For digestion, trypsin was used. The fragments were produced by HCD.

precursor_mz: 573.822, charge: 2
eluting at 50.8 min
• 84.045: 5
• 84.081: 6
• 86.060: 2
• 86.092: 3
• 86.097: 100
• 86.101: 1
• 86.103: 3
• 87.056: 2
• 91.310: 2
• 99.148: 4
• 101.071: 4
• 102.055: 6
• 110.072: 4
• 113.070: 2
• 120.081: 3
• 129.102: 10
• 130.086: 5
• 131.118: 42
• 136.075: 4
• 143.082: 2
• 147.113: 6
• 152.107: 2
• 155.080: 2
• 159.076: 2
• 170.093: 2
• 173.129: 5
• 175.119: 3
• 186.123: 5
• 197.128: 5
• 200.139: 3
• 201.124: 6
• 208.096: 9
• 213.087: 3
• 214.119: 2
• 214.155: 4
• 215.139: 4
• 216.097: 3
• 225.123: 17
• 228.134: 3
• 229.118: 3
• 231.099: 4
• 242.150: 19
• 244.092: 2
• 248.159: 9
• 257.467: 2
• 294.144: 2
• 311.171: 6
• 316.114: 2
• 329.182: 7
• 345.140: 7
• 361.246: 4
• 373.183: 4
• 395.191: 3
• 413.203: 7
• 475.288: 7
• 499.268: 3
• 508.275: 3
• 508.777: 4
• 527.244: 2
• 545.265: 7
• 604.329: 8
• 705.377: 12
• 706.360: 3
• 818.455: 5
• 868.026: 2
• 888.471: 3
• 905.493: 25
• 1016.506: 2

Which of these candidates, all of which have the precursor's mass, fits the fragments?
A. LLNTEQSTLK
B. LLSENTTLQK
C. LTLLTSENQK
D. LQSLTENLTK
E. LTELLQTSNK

Candidate D.

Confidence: 0.99
Ions assigned: 84.045 E-H2O immonium; 84.081 K-NH3 immonium; 86.097 L/I immonium; 87.056 N immonium; 101.071 Q immonium; 102.055 E immonium; 129.102 y1-H2O; 130.086 y1-NH3; 147.113 y1; 173.129 int(SL-CO); 197.128 int(LT-H2O); 200.139 int(NL-CO); 201.124 int(SL); 213.087 int(TE-H2O); 214.155 a2; 215.139 int(LT); 216.097 int(QS); 225.123 b2-NH3; 228.134 int(NL); 231.099 int(TE); 242.150 b2; 244.092 int(EN); 248.159 y2; 311.171 b3-H2O; 329.182 b3; 345.140 int(TEN); 361.246 y3; 475.288 y4; 508.275 y9-H2O++; 604.329 y5; 705.377 y6; 818.455 y7; 888.471 y8-NH3; 905.493 y8